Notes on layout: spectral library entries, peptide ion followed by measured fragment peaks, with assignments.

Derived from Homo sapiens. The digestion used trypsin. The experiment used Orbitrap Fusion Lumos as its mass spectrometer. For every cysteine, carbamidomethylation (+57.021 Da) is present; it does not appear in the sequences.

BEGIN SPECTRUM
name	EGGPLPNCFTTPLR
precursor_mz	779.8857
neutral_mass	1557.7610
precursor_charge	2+
'136.075' '2.6'
'155.081' '3.0' = GP internal
'173.091' '3.9'
'175.118' '6.6' = y1+
'178.216' '4.4'
'183.148' '4.4'
'201.123' '4.1'
'207.088' '2.2'
'212.102' '4.7' = PN internal
'225.097' '9.8'
'229.118' '2.8'
'253.093' '3.1'
'255.134' '2.0'
'268.164' '1.9' = GPL internal
'288.203' '11.6' = y2+
'295.140' '6.3'
'297.191' '2.8'
'312.156' '4.7'
'323.135' '6.6' = b4-H2O+
'341.146' '1.8' = b4+
'385.256' '8.5' = y3+
'408.224' '8.3'
'415.227' '1.9'
'426.177' '1.8'
'426.234' '10.8' = a5+
'436.219' '2.9' = b5-H2O+
'454.233' '2.3' = b5+
'479.259' '2.8'
'486.303' '3.9' = y4+
'500.280' '2.5'
'516.267' '3.7'
'553.277' '15.1' = y9++
'587.351' '5.5' = y5+
'594.286' '2.4'
'608.279' '3.5'
'608.779' '7.4'
'626.290' '3.6'
'687.358' '2.2'
'734.418' '6.3' = y6+
'761.367' '2.2'
'770.379' '3.5'
'770.890' '5.2' = parent-H2O++
'865.395' '4.5'
'894.449' '8.2' = y7+
'932.470' '14.7'
'964.465' '6.0'
'970.460' '2.1'
'1008.497' '8.5' = y8+
'1041.507' '2.1'
'1045.548' '2.2'
'1061.518' '3.6'
'1079.489' '7.8'
'1088.515' '4.4' = y9-NH3+
'1105.544' '100.0' = y9+
'1132.574' '2.1'
'1216.546' '3.8'
'1217.566' '3.2'
'1218.603' '4.2'
'1246.632' '2.1'
'1270.570' '2.1'
'1315.669' '3.6' = y11+
'1333.654' '5.9'
'1420.689' '5.2'
'1422.720' '2.0'
END SPECTRUM
Confidence: 0.99

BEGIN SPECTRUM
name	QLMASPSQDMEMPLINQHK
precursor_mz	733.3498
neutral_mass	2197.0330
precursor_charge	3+
'159.076' '5.4' = AS internal
'167.082' '6.9' = SP-H2O internal
'175.119' '7.3'
'183.148' '8.6'
'185.092' '7.8' = SP internal
'196.144' '5.6'
'197.128' '17.7'
'214.155' '26.1' = a2+
'224.138' '5.2' = b2-H2O+
'229.119' '4.7'
'242.149' '8.2' = b2+
'244.092' '6.1' = QD internal
'256.128' '4.8' = ASP internal
'261.090' '7.6' = ME internal
'261.156' '8.5'
'266.160' '6.6' = y2-H2O+
'284.170' '11.9' = y2+
'313.150' '8.6' = PSQ internal
'355.177' '5.5' = b3-H2O+
'356.164' '22.3' = b3-NH3+
'373.191' '6.3' = b3+
'376.113' '4.5'
'395.204' '5.4' = y3-NH3+
'425.250' '18.0' = y7++
'427.201' '6.2' = b4-NH3+
'428.178' '24.9' = PSQD internal
'474.201' '5.5'
'490.770' '5.0' = y8++
'496.234' '6.1'
'509.250' '5.9' = y4-NH3+
'513.249' '10.3' = b5-H2O+
'515.207' '10.2'
'523.290' '4.8'
'526.274' '25.1' = y4+
'546.285' '7.4' = y9-H2O++
'621.350' '4.8'
'639.355' '16.5' = y5+
'647.316' '9.1'
'688.259' '12.4' = PSQDME internal
'688.389' '5.6'
'703.390' '12.1' = PLINQH internal
'721.407' '7.5'
'746.376' '5.2'
'752.438' '12.7' = y6+
'775.293' '6.2'
'819.303' '6.1'
'825.399' '4.8' = b8-H2O+
'832.464' '9.0' = y7-NH3+
'834.405' '19.6' = y14++
'845.453' '6.0'
'849.493' '100.0' = y7+
'877.921' '8.3' = y15++
'905.453' '5.2'
'940.426' '16.3' = b9-H2O+
'944.526' '7.0'
'958.414' '9.7'
'975.533' '5.5'
'980.531' '32.4' = y8+
'1109.571' '12.5' = y9+
'1110.589' '10.2'
'1200.512' '11.9' = b11-H2O+
'1240.612' '14.1' = y10+
'1355.641' '10.6' = y11+
'1966.289' '5.1'
END SPECTRUM
Confidence: 0.99

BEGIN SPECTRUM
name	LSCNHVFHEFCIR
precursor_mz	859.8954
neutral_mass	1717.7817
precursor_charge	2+
'147.112' '10.4'
'169.097' '4.0'
'175.118' '17.7' = y1+
'178.132' '4.0'
'183.148' '5.9'
'209.139' '4.1' = HV-CO internal
'211.143' '4.4'
'237.134' '4.0' = HV internal
'260.109' '3.4'
'263.785' '3.8'
'334.175' '6.5'
'343.144' '6.1' = b3-H2O+
'344.201' '4.6'
'351.175' '3.7' = NHV internal
'357.249' '43.9'
'358.252' '46.1'
'381.144' '3.9'
'431.223' '5.4'
'448.232' '7.8' = y3+
'475.194' '3.6' = b4+
'499.171' '3.7' = SCNH internal
'517.295' '4.5'
'525.339' '27.1'
'526.342' '53.5'
'535.255' '7.0'
'566.261' '3.8'
'573.300' '3.7'
'584.261' '20.2' = a5+
'585.257' '6.6'
'595.301' '19.3' = y4+
'612.256' '28.2' = b5+
'615.307' '4.3'
'622.803' '7.1' = y9++
'623.304' '8.0' = y9++ 13C
'632.316' '9.4'
'634.317' '4.2'
'666.307' '5.4'
'683.330' '13.5' = a6+
'689.409' '8.5'
'690.404' '12.8'
'693.315' '3.9' = b6-H2O+
'694.306' '6.4' = b6-NH3+
'711.325' '28.8' = b6+
'724.345' '20.9' = y5+
'751.324' '4.1' = y11-NH3++
'751.828' '5.3' = y11-NH3++ 13C
'759.848' '5.9' = y11++
'760.338' '9.0'
'795.347' '5.1'
'803.359' '13.3' = y12++
'803.860' '14.7' = y12++ 13C
'830.448' '6.7'
'842.379' '5.1'
'850.893' '13.7' = parent-H2O++
'851.387' '26.7' = parent-NH3++
'888.451' '4.6'
'991.470' '5.1'
'1008.469' '100.0' = y7+
'1018.478' '4.7'
'1107.535' '44.9' = y8+
'1117.527' '4.5'
'1146.561' '5.7'
'1244.595' '15.7' = y9+
'1358.644' '7.8' = y10+
END SPECTRUM
Confidence: 0.99

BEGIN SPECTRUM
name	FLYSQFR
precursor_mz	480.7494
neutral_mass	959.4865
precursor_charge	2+
'101.070' '2.0' = immonium Q
'103.447' '1.0'
'104.052' '2.8'
'108.926' '1.2'
'109.426' '1.1'
'110.071' '2.8'
'120.080' '53.1' = immonium F
'125.167' '1.3'
'129.102' '4.4'
'129.886' '1.5'
'130.085' '1.7'
'136.075' '16.6' = immonium Y
'140.719' '1.3'
'143.117' '1.7'
'147.112' '4.6'
'152.878' '1.6'
'159.091' '2.2'
'171.149' '1.8'
'172.115' '4.5'
'175.119' '11.7' = y1+
'183.114' '2.0'
'185.165' '2.2'
'199.180' '9.4'
'200.140' '1.7'
'201.123' '2.0'
'215.138' '2.1'
'217.137' '24.7'
'227.175' '3.3'
'233.165' '56.1' = a2+
'245.132' '19.0'
'249.161' '3.1'
'261.160' '9.6' = b2+
'305.162' '3.0' = y2-NH3+
'310.174' '5.1'
'322.187' '3.1' = y2+
'344.200' '4.5'
'387.896' '1.9'
'450.246' '3.3' = y3+
'490.262' '2.8'
'517.274' '15.8'
'537.278' '26.6' = y4+
'616.341' '23.6'
'620.306' '4.9'
'682.330' '3.5' = y5-H2O+
'700.340' '100.0' = y5+
'715.407' '27.9'
'717.404' '2.5'
'732.379' '5.2'
'733.386' '13.7'
'813.423' '15.3' = y6+
'828.495' '4.1'
'846.464' '3.3'
'953.061' '2.3'
END SPECTRUM
Confidence: 0.99